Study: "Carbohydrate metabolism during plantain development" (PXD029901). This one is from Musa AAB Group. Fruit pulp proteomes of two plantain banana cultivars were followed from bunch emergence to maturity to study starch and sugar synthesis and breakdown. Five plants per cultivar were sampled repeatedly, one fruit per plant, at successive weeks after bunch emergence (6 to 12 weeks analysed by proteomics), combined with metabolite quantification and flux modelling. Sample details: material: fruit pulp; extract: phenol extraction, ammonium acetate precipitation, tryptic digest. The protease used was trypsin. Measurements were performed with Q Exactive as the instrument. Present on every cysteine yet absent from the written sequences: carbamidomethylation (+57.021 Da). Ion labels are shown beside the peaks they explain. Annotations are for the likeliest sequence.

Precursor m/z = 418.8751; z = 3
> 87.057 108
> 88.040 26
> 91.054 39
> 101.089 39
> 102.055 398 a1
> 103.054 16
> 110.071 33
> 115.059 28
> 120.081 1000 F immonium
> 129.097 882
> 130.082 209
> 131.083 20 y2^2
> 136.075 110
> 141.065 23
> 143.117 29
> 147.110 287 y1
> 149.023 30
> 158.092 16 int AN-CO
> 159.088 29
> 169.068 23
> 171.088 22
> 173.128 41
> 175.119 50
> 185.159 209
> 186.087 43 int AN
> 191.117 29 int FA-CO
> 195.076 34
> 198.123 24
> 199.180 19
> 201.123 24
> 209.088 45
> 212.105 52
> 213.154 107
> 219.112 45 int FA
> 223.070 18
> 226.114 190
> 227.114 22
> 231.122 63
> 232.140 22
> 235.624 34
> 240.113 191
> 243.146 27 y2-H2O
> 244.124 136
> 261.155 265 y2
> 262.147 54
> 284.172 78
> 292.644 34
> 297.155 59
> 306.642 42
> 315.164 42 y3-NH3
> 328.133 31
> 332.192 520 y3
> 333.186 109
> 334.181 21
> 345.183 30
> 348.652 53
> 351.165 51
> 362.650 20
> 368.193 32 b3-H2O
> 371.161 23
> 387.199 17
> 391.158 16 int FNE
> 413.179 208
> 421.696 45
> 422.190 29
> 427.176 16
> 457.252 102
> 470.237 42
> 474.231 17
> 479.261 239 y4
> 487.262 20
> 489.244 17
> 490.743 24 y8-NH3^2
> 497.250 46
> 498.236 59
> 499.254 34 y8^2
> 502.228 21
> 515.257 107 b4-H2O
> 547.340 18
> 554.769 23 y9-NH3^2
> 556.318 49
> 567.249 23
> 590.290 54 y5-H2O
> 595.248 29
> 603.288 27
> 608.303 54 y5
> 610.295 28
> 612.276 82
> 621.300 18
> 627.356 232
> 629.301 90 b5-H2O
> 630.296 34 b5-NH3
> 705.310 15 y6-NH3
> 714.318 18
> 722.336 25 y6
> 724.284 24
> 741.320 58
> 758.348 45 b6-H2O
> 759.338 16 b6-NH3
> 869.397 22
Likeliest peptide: EQKFNEFANK (99%)
Modifications: none
Elemental formula: C56H83N15O18
Calculated monoisotopic mass: 1253.6041 Da
Error: -0.5 ppm
Intensity explained: 42%
Bond coverage: 7 of 9
Neutral mass: 1253.603 Da
Order taken from the database: E1-Q2, K3-F4